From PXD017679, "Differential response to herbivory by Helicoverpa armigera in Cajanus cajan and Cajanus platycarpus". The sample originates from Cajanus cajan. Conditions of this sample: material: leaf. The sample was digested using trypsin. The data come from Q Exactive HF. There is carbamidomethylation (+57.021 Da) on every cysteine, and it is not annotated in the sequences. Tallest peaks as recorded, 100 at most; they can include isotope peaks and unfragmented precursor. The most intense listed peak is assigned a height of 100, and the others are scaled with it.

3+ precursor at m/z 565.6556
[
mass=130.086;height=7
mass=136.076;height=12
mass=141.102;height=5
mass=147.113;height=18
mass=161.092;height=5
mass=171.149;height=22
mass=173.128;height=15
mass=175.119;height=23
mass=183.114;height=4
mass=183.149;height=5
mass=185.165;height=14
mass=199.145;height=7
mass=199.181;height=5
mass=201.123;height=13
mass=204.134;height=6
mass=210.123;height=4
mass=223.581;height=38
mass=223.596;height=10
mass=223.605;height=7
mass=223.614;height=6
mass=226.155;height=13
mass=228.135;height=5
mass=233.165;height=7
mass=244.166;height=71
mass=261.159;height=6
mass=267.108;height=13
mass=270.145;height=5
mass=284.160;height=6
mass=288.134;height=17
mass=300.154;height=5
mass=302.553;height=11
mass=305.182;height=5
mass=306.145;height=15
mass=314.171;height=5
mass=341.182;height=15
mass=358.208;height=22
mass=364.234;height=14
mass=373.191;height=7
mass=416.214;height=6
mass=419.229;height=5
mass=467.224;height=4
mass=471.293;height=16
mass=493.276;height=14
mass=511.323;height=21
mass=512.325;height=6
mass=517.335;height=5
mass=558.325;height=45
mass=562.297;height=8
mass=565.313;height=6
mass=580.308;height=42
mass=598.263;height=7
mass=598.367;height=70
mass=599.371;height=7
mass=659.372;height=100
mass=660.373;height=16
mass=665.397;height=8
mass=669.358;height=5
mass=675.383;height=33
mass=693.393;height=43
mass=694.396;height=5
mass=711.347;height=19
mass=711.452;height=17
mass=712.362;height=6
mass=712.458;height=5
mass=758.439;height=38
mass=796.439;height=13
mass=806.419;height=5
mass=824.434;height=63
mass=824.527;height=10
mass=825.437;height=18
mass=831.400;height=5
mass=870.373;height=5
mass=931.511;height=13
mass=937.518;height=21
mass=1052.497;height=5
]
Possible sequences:
- LLHESLMLVTSLNPK, 99%
Mods: none
Formula: C76H131N19O22S
Calculated monoisotopic mass: 1693.9437 Da
Bond coverage: 12 of 14
Source protein: fumarate hydratase (KK1_006899, A0A151U4H2)
Taxon: Cajanus cajan
Neutral mass: 1693.945 Da
Order taken from the database: L1-H3
Identified fragments: {"130.09": "y1-NH3", "147.11": "y1", "173.13": "internal SL-CO", "183.11": "internal SL-H2O", "199.18": "a2", "201.12": "internal SL", "226.16": "y2-H2O", "228.14": "internal LN", "244.17": "y2", "267.11": "internal HE", "341.18": "y3-NH3", "358.21": "y3", "364.23": "b3", "416.21": "internal TSLN", "467.22": "internal LHES", "471.29": "y4", "493.28": "b4", "558.33": "y5", "562.30": "b5-H2O", "580.31": "b5", "659.37": "y6", "660.37": "y6 M+1", "665.40": "a6", "675.38": "b6-H2O", "693.39": "b6", "694.40": "b6 M+1", "758.44": "y7", "796.44": "a7", "806.42": "b7-H2O", "824.43": "b7", "825.44": "b7 M+1", "937.52": "b8"}